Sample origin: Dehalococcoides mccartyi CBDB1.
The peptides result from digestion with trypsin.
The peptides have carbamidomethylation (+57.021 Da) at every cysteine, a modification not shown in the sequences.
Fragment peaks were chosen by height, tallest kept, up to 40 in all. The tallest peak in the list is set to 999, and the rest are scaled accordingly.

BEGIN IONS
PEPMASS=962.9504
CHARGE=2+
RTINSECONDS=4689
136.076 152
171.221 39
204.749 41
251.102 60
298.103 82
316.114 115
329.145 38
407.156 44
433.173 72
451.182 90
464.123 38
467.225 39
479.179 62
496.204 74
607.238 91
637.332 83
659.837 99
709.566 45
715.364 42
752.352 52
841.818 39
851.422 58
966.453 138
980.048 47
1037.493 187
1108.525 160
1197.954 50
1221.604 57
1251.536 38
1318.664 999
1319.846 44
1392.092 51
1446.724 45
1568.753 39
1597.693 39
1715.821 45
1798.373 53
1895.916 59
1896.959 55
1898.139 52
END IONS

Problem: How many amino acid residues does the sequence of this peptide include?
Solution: Number of residues: 17.

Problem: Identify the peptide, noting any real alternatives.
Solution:
1. EADYQPLAADVDAVYER (confident, 99%)

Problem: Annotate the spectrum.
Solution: 1318.664: y12, 1037.493: y9, 1108.525: y10, 136.076: Imm-Y, 966.453: y8, 316.114: b3, 659.837: y12++, 607.238: b5, 451.182: a4, 637.332: y5, 298.103: b3-H2O, 479.179: b4, 851.422: y7, 1221.604: y11, 752.352: y6, 1446.724: y13, 407.156: internal-DYQ, 467.225: y3

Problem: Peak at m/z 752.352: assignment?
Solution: Identity of m/z 752.352: y6 - the last 6 residues (DAVYER), charge 1+.